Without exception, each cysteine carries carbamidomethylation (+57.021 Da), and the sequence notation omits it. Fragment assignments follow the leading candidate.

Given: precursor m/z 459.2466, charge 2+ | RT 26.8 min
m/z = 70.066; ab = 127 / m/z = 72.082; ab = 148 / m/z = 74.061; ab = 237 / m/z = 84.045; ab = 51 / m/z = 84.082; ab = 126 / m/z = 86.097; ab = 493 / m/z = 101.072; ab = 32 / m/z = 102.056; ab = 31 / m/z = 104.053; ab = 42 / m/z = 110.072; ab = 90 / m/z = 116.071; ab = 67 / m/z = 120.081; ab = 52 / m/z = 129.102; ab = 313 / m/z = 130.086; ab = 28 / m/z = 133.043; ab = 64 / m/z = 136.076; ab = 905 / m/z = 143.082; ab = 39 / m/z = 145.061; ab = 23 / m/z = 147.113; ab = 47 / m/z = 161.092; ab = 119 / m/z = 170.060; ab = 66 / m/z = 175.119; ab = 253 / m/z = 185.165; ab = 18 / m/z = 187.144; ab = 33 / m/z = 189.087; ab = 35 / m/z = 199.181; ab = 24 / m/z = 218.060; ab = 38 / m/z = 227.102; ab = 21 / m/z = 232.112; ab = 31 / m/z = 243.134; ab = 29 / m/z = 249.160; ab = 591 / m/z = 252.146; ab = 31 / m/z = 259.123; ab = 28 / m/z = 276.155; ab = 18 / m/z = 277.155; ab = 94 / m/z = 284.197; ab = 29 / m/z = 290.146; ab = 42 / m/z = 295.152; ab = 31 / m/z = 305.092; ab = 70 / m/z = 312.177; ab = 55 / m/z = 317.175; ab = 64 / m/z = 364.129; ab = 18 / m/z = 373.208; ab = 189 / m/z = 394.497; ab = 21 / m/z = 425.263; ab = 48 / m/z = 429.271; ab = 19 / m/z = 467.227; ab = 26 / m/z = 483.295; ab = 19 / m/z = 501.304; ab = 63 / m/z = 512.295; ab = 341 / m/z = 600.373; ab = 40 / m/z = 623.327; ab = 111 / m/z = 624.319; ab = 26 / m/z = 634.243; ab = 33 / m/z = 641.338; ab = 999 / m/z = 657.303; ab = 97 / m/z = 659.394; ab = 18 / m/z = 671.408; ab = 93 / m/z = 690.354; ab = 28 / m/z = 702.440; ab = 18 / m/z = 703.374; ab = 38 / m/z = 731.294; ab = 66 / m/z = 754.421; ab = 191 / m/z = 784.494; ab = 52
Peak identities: 175.119 y1 | 312.177 y2 | 425.263 y3 | 512.295 y4 | 641.338 y5 | 754.421 y6 | 277.155 b2 | 295.152 y2-NH3 | 623.327 y5-H2O | 249.160 a2 | 243.134 int LE | 467.227 int ESLH | 84.045 imm. E-H2O | 86.097 imm. L/I | 102.056 imm. E | 110.072 imm. H | 136.076 imm. Y
Interpretation: YLESLHR
How sure: confident, 99%
Modified residues: none
Monoisotopic mass: 916.4767 Da
Precursor error: +2.2 ppm
Backbone bonds with an ion: 6 of 6
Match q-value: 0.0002
Precursor neutral mass: 916.479 Da
Order not shown by the fragments: none

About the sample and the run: Organism: Schistosoma mansoni. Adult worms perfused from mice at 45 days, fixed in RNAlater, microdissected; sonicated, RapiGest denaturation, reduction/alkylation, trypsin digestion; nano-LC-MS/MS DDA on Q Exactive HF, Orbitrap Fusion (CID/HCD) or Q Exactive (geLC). Sample conditions: material: esophageal fragment; time: adult, 45 days after mouse infection. Protein cleavage by trypsin.